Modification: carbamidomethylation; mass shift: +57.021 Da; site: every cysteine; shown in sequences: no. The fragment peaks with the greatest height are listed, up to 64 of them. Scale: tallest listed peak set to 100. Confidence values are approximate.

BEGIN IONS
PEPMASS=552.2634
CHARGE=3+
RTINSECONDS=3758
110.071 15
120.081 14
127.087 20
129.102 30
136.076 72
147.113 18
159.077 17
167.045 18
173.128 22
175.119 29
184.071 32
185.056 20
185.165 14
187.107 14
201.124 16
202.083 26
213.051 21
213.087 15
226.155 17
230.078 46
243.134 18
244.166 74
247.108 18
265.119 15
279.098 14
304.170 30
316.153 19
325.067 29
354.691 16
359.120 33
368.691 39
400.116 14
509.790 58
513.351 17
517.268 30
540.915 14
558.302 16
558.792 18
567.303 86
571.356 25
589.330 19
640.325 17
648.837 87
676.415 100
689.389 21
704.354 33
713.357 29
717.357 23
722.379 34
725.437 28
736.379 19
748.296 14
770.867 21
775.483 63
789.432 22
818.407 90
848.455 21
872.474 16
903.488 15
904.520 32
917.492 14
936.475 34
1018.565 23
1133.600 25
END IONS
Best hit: NDEYDNEVYRLPK (very strong)
Modifications: none
Formula: C72H107N19O26
Monoisotopic mass: 1653.7635 Da
Precursor mass error: +3.0 ppm
Matched intensity: 52%
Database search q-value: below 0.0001
From protein: Adenosylhomocysteinase (ahcY, P9WGV3)
Taxon: Mycobacterium tuberculosis
Precursor neutral mass: 1653.768 Da
Residues the ladder does not order: R10-L11
Interpreted peaks:
676.415 y5
648.837 y10++
567.303 y9++
244.166 y2
136.076 Imm-Y
775.483 y6
509.790 y8++
230.078 b2
359.120 b3
704.354 y11-H2O++
904.520 y7
129.102 y1-H2O
713.357 y11++
202.083 a2
1133.600 y9
1018.565 y8
213.051 b2-NH3
770.867 y12++
558.792 y9-NH3++
147.113 y1
513.351 y4
226.155 y2-H2O
640.325 y10-NH3++
558.302 y9-H2O++
279.098 int. YD

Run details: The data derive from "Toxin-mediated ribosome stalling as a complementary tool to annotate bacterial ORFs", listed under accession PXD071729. Sample origin: Mycobacterium tuberculosis H37Rv. The proteins were cleaved with trypsin. The measurements were made on Orbitrap Eclipse.